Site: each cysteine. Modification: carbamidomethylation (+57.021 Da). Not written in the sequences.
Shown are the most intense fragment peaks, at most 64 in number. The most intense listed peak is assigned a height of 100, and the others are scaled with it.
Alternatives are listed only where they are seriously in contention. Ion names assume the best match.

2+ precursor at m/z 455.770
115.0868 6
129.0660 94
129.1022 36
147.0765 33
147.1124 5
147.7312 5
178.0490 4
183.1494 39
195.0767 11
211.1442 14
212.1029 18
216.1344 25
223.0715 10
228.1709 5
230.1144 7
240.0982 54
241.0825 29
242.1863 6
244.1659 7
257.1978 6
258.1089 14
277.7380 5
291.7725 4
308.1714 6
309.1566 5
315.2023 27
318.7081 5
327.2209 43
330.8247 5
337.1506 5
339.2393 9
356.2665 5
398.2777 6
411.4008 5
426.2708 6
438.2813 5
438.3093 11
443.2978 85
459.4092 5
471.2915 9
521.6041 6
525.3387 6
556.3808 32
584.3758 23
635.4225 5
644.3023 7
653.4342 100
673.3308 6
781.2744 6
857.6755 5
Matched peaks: 147.11 y(1) +K, 216.13 y(2) +S[Dehydrated], 315.20 y(3) +V, 443.30 y(4) +K, 556.38 y(5) +L, 653.43 y(6) +P, 327.22 y(6)++, 258.11 b(2) +EQ, 129.10 y(1)-H2O, 426.27 y(4)-NH3, 635.42 y(6)-H2O, 318.71 y(6)-NH3++, 240.10 b(2)-H2O, 241.08 b(2)-NH3, 337.15 b(3)-H2O, 230.11 a(2), 183.15 int PL-CO, 211.14 int PL, 228.17 int KV, 242.19 int LK, 339.24 int PLK, 438.31 int PLKV
Possible sequences: {"EQPLKVS[Dehydrated]K": "90%"}
Modified residues: dehydration on S7
Molecular formula: C41H71N11O12
Calculated mass: 909.5284 Da
Bonds covered: 6 of 7
Protein: Alpha-1-antiproteinase (SERPINA1, P34955)
Measured neutral mass: 909.525 Da
Order not fixed by the main ion series: E1-Q2

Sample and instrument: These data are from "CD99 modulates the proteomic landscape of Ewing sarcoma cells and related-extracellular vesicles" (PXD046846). Taxon: Homo sapiens. Experimental condition: strain: TC-71; material: extracellular vesicles from cell culture medium; health: Ewing sarcoma; medium: IMDM with 10% vesicle-depleted fetal bovine serum; time: 24 h conditioning; extract: RIPA lysate, tryptic digest. Enzyme: trypsin. Analysis was carried out on Q Exactive.